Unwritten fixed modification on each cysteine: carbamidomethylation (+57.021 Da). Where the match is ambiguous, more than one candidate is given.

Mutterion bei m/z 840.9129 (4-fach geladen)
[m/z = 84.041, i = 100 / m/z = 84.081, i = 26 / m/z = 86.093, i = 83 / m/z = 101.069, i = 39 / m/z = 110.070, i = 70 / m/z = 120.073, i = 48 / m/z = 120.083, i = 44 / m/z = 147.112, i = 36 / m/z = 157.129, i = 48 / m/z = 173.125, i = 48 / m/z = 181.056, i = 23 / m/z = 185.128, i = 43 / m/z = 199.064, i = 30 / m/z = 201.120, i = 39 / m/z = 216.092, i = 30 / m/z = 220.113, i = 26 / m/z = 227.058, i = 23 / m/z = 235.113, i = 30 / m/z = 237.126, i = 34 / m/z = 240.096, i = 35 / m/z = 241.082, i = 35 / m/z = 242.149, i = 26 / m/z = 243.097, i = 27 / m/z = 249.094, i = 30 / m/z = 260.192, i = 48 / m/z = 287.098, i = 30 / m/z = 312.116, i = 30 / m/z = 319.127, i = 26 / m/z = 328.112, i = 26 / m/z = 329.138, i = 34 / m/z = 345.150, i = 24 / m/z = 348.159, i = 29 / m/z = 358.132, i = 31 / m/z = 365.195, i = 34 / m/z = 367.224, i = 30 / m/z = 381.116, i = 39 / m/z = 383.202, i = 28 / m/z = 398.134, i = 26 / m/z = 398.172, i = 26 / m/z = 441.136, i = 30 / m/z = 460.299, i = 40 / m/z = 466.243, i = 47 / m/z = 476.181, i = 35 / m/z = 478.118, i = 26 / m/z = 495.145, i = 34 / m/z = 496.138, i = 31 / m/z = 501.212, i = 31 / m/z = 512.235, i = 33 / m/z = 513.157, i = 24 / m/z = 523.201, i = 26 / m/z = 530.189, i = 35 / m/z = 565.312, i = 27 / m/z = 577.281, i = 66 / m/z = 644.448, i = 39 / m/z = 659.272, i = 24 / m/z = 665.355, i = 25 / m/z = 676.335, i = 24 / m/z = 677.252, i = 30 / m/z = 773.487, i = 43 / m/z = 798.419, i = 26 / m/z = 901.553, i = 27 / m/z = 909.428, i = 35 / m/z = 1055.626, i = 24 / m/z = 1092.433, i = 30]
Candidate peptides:
- DGNQDFQESAIQSLQHVSEQAM[+15.9949]QEAISLIK (confidence 90%)
Elemental formula: C141H226N40O53S
Calculated mass: 3359.5940 Da
Precursor error: +8.5 ppm
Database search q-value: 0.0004
Residues whose order the peaks leave open: D1-N3, Q4-D5, Q7-A10, I11-M22, A25-I26, S27-L28
Assignments:
ion	m/z
imm(H)	110.07
y2+	260.19
internal SLQH	466.24
imm(F)	120.08
y7+	773.49
y4+	460.30
imm(Q)	101.07
y6+	644.45
y1+	147.11
b5+	530.19
internal EQAM[+15.9949]	476.18
internal QHV	365.20
internal NQD	358.13
b3+	287.10
b6+	677.25
b10+	1092.43
y8+	901.55
imm(K-NH3)	84.08
b4-NH3+	398.13
y10-CH4SO+	1055.63
b5-NH3+	513.16

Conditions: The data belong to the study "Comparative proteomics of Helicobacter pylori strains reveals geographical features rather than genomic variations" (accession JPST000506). Experimental condition: organism: Helicobacter pylori. The digestion used trypsin.